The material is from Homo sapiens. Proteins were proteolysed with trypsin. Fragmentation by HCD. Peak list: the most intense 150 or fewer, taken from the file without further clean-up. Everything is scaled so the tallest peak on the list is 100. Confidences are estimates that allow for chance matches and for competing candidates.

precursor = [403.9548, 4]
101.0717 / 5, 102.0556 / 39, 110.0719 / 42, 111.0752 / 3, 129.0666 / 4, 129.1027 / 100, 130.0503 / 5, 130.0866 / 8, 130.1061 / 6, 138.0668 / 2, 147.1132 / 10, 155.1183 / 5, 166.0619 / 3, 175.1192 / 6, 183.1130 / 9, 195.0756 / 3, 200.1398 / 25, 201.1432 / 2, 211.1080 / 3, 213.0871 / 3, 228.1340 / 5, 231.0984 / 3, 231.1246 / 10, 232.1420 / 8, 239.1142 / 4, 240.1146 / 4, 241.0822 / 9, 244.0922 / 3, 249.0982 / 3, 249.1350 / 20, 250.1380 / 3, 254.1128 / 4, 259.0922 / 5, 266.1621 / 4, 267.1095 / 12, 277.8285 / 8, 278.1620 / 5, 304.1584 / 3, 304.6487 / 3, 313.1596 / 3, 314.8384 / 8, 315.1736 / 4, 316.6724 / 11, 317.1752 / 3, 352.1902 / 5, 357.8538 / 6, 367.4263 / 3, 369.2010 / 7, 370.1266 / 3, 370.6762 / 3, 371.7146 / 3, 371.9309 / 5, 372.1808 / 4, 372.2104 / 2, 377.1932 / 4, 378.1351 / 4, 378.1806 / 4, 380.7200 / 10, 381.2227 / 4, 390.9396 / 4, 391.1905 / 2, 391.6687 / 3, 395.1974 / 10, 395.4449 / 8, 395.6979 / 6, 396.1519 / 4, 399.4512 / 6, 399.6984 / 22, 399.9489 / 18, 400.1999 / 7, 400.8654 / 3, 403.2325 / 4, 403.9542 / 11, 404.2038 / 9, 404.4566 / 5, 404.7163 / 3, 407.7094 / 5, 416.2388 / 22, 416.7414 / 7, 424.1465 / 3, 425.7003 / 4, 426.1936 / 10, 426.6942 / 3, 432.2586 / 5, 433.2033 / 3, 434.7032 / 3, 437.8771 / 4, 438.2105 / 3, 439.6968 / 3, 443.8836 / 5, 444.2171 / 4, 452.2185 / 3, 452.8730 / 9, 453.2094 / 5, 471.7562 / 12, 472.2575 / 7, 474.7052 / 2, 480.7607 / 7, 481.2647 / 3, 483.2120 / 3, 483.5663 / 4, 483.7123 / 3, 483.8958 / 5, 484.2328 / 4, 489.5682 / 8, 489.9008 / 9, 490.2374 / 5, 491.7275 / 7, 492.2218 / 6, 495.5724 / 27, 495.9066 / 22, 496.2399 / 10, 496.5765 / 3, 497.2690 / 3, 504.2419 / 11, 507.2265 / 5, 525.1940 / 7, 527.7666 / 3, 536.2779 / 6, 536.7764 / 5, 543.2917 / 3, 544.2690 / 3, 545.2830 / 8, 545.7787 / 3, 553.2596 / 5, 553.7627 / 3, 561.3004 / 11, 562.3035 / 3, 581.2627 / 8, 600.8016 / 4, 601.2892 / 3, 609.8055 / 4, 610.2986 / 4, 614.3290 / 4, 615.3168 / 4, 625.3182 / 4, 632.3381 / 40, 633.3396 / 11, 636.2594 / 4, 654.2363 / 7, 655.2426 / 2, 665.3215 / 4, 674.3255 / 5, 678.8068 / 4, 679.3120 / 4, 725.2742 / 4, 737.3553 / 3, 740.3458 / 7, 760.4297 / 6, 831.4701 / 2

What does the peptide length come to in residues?
The peptide is 13 residues long.

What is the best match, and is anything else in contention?
KHEEEEAKAEREK 0.99

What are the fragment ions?
102.0556 = immonium E, 110.0719 = immonium H, 111.0752 = immonium H 13C, 129.1027 = y1-H2O, 130.0866 = y1-NH3, 130.1061 = y1-H2O 13C, 147.1132 = y1, 200.1398 = int(AK), 201.1432 = int(AK) 13C, 231.0984 = int(EE-CO), 239.1142 = int(HE-CO), 241.0822 = int(EE-H2O), 249.0982 = int(HE-H2O), 249.1350 = b2-NH3, 250.1380 = b2-NH3 13C, 254.1128 = b4-NH3 2+, 259.0922 = int(EE), 266.1621 = b2, 267.1095 = int(HE), 277.8285 = y7 3+, 278.1620 = y7 3+ 13C, 316.6724 = y5 2+, 317.1752 = y5 2+ 13C, 371.7146 = y6-H2O 2+, 371.9309 = y12 4+, 372.1808 = y12 4+ 13C, 372.2104 = y6-NH3 2+, 377.1932 = b3-H2O, 378.1806 = b3-NH3, 380.7200 = y6 2+, 381.2227 = y6 2+ 13C, 391.6687 = b6 2+, 396.1519 = int(HEE), 399.4512 = precursor-H2O 4+, 399.6984 = precursor-NH3 4+, 399.9489 = precursor-NH3 4+ 13C, 400.1999 = precursor-NH3 4+ 13C2, 403.9542 = precursor 4+, 404.2038 = precursor 4+ 13C, 404.4566 = precursor 4+ 13C2, 416.2388 = y7 2+, 416.7414 = y7 2+ 13C, 432.2586 = y3, 471.7562 = y8-H2O 2+, 472.2575 = y8-H2O 2+ 13C, 480.7607 = y8 2+, 481.2647 = y8 2+ 13C, 489.5682 = b12 3+, 489.9008 = b12 3+ 13C, 490.2374 = b12 3+ 13C2, 495.5724 = y12 3+, 495.9066 = y12 3+ 13C, 496.2399 = y12 3+ 13C2, 496.5765 = y12 3+ 13C3, 507.2265 = b4-NH3, 525.1940 = int(HEEE), 536.2779 = y9-H2O 2+, 536.7764 = y9-H2O 2+ 13C, 543.2917 = y4-H2O, 544.2690 = y4-NH3, 545.2830 = y9 2+, 561.3004 = y4, 562.3035 = y4 13C, 600.8016 = y10-H2O 2+, 601.2892 = y10-NH3 2+, 609.8055 = y10 2+, 614.3290 = y5-H2O, 615.3168 = y5-NH3, 632.3381 = y5, 633.3396 = y5 13C, 636.2594 = b5-NH3, 665.3215 = y11-H2O 2+, 674.3255 = y11 2+, 760.4297 = y6, 831.4701 = y7